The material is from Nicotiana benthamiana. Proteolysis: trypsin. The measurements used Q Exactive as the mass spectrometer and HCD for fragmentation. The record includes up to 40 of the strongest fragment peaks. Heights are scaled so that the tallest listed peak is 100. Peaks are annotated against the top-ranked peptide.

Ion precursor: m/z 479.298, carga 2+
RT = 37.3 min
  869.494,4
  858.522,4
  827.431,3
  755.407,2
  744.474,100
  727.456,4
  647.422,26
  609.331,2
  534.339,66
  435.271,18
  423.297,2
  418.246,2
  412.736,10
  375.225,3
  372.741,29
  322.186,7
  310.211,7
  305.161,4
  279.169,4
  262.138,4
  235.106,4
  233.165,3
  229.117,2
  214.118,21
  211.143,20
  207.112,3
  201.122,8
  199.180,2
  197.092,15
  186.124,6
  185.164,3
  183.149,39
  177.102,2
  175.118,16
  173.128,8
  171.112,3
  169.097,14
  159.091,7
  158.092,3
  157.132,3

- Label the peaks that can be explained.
  m/z 175.118: y1+ +R
m/z 322.186: y2+ +F
m/z 435.271: y3+ +L
m/z 534.339: y4+ +V
m/z 647.422: y5+ +I
m/z 744.474: y6+ +P
m/z 372.741: y6++
m/z 858.522: y7+ +N
m/z 214.118: b2+ +VN
m/z 158.092: y1-NH3+
m/z 305.161: y2-NH3+
m/z 418.246: y3-NH3+
m/z 197.092: b2-NH3+
m/z 186.124: a2+
m/z 183.149: internal-PI-CO
m/z 211.143: internal-PI
m/z 310.211: internal-PIV
m/z 423.297: internal-PIVL

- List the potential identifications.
  VNPIVLFR (almost certain, 99%)

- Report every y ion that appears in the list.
  y1, y2, y3, y4, y5, y6 and y7.

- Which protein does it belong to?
  Protein TIC 214 (TIC214, Q3C1P6, Nicotiana sylvestris), residues 1030 to 1037 (shared; other genes: 1).